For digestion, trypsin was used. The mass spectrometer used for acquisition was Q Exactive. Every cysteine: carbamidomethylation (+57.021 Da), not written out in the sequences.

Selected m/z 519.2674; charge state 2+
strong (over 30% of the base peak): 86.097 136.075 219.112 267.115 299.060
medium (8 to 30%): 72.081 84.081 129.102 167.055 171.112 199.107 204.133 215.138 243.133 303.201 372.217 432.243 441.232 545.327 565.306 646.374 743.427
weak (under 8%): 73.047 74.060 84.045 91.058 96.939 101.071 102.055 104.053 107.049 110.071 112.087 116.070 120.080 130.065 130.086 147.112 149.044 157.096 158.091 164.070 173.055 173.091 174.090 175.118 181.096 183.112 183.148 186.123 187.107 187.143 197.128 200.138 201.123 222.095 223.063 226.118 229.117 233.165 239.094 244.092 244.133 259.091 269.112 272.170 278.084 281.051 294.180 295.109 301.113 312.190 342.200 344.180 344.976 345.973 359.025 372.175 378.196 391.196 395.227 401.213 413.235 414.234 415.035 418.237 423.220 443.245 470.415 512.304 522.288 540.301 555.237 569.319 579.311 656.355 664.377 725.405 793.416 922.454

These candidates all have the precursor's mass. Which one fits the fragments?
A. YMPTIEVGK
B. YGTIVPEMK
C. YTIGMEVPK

Select A (YMPTIEVGK).

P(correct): 0.99
Fragment assignments: 267.115 -> a2; 86.097 -> imm(L/I); 136.075 -> imm(Y); 72.081 -> imm(V); 441.232 -> int PTIE; 743.427 -> y7; 372.217 -> y7^2+; 303.201 -> y3; 646.374 -> y6; 129.102 -> y1-18; 545.327 -> y5; 204.133 -> y2; 432.243 -> y4; 84.081 -> imm(K-17); 147.112 -> y1; 294.180 -> int PTI-18; 540.301 -> int PTIEV; 104.053 -> imm(M); 414.234 -> y4-18; 312.190 -> int PTI; 102.055 -> imm(E); 130.086 -> y1-17; 344.180 -> int TIE; 295.109 -> b2; 84.045 -> imm(E-18); 186.123 -> y2-18; 443.245 -> int TIEV; 74.060 -> imm(T); 342.200 -> int IEV; 187.107 -> y2-17